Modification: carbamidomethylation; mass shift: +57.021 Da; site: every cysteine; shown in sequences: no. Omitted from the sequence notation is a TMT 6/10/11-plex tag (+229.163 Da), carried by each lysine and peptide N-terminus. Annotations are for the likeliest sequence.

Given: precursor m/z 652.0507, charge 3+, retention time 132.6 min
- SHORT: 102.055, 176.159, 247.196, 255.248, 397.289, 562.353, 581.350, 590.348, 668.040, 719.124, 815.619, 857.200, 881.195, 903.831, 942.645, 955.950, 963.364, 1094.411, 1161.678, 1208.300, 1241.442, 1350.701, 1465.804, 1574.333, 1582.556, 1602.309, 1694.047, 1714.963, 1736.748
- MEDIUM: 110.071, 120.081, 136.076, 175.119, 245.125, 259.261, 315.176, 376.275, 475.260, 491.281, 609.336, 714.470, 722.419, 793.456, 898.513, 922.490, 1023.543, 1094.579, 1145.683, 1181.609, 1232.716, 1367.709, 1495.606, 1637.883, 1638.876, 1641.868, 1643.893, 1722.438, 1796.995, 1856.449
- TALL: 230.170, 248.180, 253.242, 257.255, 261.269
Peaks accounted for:
175.12	y1
609.34	y5
722.42	y6
793.46	y7
922.49	y8
1023.54	y9
1094.58	y10
1181.61	y11
1367.71	y13
1161.68	b7
581.35	b7++
1232.72	b8
245.13	y2-NH3
1350.70	y13-NH3
102.06	imm(E)
120.08	imm(F)
230.17	tag ion
Suggested sequence: KSVSATEALFSLSR (confident)
Modifications: only the fixed ones
Error: +0.1 ppm
Matched intensity: 29%
Bonds covered: 9 of 13
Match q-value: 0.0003
Protein's organism: Mytilus galloprovincialis
Measured neutral mass: 1953.130 Da
Residues whose order the peaks leave open: S2-V3, F10-S13

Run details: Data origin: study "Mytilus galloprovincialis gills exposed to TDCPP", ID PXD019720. The origin of the sample is Mytilus galloprovincialis. Conditions of this sample: run type: fraction series; material: gills; mixed conditions: control, solvent control (acetone) and TDCPP 10 µg/L at 7 and 28 days; extract: high pH reversed-phase peptide fraction; fraction: fraction 8. Proteins were digested with trypsin. MS used: LTQ Orbitrap Elite.